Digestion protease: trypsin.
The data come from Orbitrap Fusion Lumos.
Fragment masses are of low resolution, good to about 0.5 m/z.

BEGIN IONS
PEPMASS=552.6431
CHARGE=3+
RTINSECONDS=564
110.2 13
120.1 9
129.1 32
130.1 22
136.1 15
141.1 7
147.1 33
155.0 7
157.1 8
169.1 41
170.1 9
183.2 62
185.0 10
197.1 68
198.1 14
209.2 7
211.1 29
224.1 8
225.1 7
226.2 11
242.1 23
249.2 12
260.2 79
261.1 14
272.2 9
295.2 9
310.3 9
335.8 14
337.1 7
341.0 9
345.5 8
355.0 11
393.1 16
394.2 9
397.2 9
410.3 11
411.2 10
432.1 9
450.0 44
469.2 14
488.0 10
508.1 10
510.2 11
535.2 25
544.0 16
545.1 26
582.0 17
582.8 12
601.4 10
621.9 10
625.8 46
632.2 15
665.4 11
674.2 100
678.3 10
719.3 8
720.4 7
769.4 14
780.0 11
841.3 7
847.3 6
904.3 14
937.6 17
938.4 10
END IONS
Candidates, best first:
1) VPLPSGPAPAHSLGDLK [99%]
Precursor error: +1.9 ppm; Bond coverage: 9 of 16; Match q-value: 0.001
What each peak is: 110.2 (immonium H), 129.1 (y1-H2O), 147.1 (y1), 169.1 (a2), 197.1 (b2), 242.1 (y2-H2O), 260.2 (y2), 310.3 (b3), 432.1 (y4), 450.0 (y14+++), 469.2 (y9++), 582.0 (y12++), 625.8 (y13++), 674.2 (y14++), 719.3 (b8), 769.4 (y7), 937.6 (y9), 938.4 (y9 iso1)